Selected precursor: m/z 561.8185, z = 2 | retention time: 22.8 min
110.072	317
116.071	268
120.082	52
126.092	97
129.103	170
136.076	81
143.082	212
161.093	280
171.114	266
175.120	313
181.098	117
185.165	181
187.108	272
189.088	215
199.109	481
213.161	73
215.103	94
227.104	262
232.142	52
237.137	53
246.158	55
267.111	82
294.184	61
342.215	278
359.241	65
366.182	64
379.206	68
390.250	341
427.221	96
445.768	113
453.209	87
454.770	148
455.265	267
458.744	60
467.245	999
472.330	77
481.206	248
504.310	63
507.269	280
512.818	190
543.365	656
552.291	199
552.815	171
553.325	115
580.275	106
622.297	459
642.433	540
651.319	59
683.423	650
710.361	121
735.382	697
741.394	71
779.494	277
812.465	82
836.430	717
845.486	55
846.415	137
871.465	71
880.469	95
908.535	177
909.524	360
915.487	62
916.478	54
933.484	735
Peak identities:
m/z 175.120: y1
m/z 246.158: y2
m/z 359.241: y3
m/z 472.330: y4
m/z 543.365: y5
m/z 642.433: y6
m/z 779.494: y7
m/z 390.250: y7 2+
m/z 908.535: y8
m/z 454.770: y8 2+
m/z 504.310: y9 2+
m/z 215.103: b2
m/z 481.206: b4
m/z 580.275: b5
m/z 651.319: b6
m/z 342.215: y3-NH3
m/z 445.768: y8-H2O 2+
m/z 187.108: a2
m/z 453.209: a4
m/z 552.815: parent-H2O 2+
m/z 366.182: int(VEH)
m/z 110.072: imm H
Top hit: DVEHVALLAR, probability 0.99
Elemental formula: C49H83N15O15
Share of listed intensity explained: 32%
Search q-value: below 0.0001

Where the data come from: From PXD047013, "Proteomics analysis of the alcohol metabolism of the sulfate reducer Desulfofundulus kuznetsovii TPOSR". The sample was prepared from Desulfofundulus sp. TPOSR. Sample conditions: strain: TPOSR (DSM 110707); genome: GCF_011393055.1; material: cells; treatment: lactate (20 mM) as electron donor; time: mid-exponential phase. Protease used: trypsin. The instrument in this experiment was Orbitrap Exploris 480; ions were fragmented by HCD.